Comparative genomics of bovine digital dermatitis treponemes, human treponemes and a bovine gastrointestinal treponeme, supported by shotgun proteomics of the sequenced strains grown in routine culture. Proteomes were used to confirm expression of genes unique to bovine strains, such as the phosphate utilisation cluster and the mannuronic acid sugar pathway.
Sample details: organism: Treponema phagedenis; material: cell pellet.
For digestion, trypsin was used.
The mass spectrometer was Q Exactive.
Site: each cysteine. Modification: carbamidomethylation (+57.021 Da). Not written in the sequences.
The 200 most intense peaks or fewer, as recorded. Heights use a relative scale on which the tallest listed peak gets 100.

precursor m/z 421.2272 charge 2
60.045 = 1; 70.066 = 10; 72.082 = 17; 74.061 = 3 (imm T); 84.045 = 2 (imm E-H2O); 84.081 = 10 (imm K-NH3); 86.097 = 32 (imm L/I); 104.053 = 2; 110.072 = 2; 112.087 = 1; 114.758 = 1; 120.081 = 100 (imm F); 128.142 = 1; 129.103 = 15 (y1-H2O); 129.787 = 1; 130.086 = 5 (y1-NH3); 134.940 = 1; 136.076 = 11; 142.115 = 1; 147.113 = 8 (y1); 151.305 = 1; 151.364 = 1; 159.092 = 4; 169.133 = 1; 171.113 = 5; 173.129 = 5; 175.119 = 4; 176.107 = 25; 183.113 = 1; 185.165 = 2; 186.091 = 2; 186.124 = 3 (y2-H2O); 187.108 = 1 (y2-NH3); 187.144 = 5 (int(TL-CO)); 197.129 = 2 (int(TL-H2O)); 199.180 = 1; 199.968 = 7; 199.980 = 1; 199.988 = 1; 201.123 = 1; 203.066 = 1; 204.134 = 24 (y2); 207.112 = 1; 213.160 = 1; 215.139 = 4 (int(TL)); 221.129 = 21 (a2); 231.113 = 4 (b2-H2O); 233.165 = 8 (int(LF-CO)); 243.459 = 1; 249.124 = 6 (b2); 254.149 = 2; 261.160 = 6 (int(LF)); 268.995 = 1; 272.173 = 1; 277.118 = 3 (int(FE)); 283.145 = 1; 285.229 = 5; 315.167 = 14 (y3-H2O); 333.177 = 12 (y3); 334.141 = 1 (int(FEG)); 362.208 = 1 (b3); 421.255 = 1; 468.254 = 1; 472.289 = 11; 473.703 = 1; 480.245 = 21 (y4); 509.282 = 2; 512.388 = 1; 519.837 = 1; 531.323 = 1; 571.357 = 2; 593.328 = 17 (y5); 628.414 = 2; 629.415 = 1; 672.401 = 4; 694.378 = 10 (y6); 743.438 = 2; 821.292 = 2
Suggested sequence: FTLFEGK
How sure: 0.99
Other possibilities: none close
Modified residues: none
Mass error: +2.0 ppm
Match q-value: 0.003
Observed mass: 840.440 Da
Peptide ends: one end was not made by the enzyme
Residues the ladder does not order: none